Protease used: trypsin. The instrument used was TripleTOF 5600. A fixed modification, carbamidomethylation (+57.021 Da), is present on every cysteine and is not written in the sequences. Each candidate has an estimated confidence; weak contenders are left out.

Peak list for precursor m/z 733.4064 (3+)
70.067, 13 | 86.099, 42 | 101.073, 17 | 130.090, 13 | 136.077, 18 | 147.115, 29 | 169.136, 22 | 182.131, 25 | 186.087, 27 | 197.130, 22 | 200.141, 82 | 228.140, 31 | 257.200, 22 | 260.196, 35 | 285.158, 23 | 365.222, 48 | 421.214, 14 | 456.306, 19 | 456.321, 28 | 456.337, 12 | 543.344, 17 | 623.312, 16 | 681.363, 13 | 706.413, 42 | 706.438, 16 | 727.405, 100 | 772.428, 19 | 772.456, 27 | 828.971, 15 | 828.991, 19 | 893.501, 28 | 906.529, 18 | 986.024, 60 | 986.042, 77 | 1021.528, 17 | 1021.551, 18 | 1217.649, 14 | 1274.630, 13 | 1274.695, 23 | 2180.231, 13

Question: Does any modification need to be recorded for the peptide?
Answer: None to report.

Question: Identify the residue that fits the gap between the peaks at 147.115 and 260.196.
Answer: With a residue mass of 113.084, leucine or isoleucine (L/I) matches the gap of 113.081.

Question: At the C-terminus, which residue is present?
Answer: Lysine [K].

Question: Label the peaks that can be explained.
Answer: {"70.067": "imm P", "86.099": "imm L/I", "136.077": "imm Y", "147.115": "y(1)", "186.087": "internal GQ", "197.130": "internal PV", "200.141": "a(2)", "260.196": "y(2)", "285.158": "b(3)", "456.321": "y(4)", "543.344": "y(5)", "681.363": "b(13)-H2O++", "706.413": "y(6)", "727.405": "prec-H2O+++", "772.456": "y(14)++", "828.991": "y(15)++", "893.501": "y(16)++", "906.529": "y(8)", "986.042": "y(18)++", "1021.551": "y(9)", "1274.695": "b(12)-H2O"}

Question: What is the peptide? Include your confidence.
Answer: QVGQEIGRIPVDSIYSPVLK - almost certain

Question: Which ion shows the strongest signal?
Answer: At m/z 727.405: prec-H2O+++, corresponding to the whole peptide after loss of water.

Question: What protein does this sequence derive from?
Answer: DNA-directed RNA polymerase subunit alpha (rpoA, A0A2U8NMM2), residues 154 to 173.

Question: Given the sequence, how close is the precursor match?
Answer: The theoretical m/z is 733.4108, which gives an error of -6.0 ppm.